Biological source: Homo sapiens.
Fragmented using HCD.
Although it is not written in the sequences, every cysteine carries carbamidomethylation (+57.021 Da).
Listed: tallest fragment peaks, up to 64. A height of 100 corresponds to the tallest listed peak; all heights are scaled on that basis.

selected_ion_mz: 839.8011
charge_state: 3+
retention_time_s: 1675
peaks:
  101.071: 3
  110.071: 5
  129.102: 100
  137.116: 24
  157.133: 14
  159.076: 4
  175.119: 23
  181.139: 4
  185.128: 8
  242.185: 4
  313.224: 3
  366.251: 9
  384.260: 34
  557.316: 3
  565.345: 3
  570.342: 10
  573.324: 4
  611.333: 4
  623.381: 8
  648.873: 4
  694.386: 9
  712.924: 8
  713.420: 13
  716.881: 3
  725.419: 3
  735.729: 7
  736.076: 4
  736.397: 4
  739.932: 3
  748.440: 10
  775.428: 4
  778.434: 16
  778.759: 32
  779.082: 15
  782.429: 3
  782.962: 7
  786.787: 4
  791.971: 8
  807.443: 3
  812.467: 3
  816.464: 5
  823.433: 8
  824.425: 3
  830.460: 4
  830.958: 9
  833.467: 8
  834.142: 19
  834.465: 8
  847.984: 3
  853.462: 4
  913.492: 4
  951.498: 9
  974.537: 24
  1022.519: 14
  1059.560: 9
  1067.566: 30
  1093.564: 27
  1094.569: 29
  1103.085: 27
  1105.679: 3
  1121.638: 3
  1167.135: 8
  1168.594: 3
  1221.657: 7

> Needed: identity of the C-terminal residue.
R = arginine.

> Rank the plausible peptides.
ALKAWGGKKENLKAAQEEYVKR (almost certain)

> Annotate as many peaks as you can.
384.260 b4, 1067.566 y18²⁺, 1094.569 y19-NH3²⁺, 1093.564 y9, 1103.085 y19²⁺, 974.537 y17²⁺, 175.119 y1, 834.142 prec-NH3³⁺, 1022.519 y8, 157.133 a2, 713.420 b13²⁺ iso1, 570.342 b5, 748.440 b14²⁺, 366.251 b4-H2O, 694.386 y5, 951.498 y7, 1167.135 y20²⁺, 823.433 y6, 712.924 b13²⁺, 185.128 b2, 1221.657 y10, 735.729 y19³⁺, 648.873 b12²⁺, 242.185 internal LK, 611.333 y10²⁺, 853.462 y14²⁺, 739.932 b14-NH3²⁺, 313.224 b3, 812.467 b8, 565.345 y4, 101.071 immonium Q, 847.984 b16²⁺